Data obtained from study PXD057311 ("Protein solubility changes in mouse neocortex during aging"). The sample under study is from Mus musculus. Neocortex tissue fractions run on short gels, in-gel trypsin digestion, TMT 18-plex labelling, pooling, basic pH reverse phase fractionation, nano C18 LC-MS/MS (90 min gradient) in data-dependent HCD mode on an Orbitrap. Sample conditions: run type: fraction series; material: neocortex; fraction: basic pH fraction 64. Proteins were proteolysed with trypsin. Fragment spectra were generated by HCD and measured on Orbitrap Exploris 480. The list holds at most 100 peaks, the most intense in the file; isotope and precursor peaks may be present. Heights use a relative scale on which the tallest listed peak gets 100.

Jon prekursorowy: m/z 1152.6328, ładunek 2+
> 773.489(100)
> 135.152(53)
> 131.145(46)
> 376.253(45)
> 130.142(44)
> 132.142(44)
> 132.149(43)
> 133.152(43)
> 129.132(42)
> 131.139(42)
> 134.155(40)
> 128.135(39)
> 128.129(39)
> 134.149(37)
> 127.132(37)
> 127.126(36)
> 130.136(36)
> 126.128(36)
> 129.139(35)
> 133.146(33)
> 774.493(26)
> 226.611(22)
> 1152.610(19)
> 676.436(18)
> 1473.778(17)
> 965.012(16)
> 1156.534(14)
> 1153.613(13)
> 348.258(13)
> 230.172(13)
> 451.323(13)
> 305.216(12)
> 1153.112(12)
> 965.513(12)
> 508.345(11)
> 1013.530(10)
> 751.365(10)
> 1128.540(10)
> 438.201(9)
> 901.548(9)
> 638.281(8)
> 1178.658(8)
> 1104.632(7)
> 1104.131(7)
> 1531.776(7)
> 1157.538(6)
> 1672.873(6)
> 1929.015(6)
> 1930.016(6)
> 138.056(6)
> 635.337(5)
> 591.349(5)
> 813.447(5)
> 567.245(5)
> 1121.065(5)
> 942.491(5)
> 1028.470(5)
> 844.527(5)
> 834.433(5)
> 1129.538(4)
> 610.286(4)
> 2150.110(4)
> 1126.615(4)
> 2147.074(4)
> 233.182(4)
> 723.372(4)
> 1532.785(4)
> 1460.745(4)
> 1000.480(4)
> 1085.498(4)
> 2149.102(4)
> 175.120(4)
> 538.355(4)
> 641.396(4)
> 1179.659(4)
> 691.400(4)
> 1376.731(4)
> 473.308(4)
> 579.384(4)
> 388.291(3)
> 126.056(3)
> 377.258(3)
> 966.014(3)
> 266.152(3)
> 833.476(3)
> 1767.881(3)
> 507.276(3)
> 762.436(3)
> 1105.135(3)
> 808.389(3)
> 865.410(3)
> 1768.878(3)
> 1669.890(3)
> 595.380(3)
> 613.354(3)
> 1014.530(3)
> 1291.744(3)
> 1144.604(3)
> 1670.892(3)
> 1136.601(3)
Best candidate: [+304.2071]-APPAGDEALGGYGAPPAGK[+304.2071]
Assignment confidence: confident, 99%
Modifications: a TMTpro tag on the N-terminus and a TMTpro tag on K19 | Formula: C91[13C]14H164N22[15N]4O31 | Matched intensity: 79% | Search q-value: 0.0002 | Protein match: Cyclin-dependent kinase 5 activator 2 (Cdk5r2, O35926) | Residues: 28-46 | Organism: Mus musculus | Residues the ladder does not order: P3-A4, G5-D6, G10-Y12
Annotation: 773.49 y5, 135.15 reporter, 131.15 reporter, 376.25 b1, 130.14 reporter, 132.14 reporter, 132.15 reporter, 133.15 reporter, 129.13 reporter, 131.14 reporter, 134.16 reporter, 128.14 reporter, 128.13 reporter, 134.15 reporter, 127.13 reporter, 127.13 reporter, 130.14 reporter, 126.13 reporter, 129.14 reporter, 133.15 reporter, 774.49 y5 M+1, 676.44 y4, 965.01 y18 2+, 348.26 a1, 451.32 y1, 305.22 cleaved tag, 965.51 y18 2+ M+1, 508.35 y2, 1013.53 b8, 438.20 internal-PPAGD, 901.55 y7, 1178.66 y10, 1531.78 b14, 1929.02 y18, 1930.02 y18 M+1, 813.45 b6, 567.25 internal-PPAGDE, 942.49 b7, 844.53 y6, 1126.62 b9, 1532.79 b14 M+1, 1460.75 b13, 641.40 b4, 1179.66 y10 M+1, 473.31 b2, 579.38 y3, 377.26 b1 M+1, 966.01 y18 2+ M+2, 266.15 internal-PPA, 1014.53 b8 M+1, 1291.74 y11